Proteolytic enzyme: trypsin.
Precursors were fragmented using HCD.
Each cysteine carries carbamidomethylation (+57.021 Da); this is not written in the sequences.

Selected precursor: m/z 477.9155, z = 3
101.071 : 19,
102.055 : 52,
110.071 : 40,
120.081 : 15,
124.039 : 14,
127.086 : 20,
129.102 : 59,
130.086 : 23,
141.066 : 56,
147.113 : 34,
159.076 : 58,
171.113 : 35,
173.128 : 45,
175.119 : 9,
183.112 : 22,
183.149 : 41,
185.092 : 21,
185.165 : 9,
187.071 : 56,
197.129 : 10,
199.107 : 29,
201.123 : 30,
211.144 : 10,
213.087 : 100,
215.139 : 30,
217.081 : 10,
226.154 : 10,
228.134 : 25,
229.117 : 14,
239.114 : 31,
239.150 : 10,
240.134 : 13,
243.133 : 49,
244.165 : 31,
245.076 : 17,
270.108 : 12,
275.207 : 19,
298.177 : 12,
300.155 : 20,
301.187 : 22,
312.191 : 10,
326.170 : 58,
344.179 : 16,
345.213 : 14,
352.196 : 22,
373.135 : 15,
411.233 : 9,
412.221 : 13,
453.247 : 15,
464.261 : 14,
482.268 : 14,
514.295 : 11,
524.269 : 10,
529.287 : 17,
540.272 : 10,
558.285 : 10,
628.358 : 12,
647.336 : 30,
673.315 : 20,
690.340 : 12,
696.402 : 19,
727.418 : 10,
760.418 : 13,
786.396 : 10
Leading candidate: no reliable match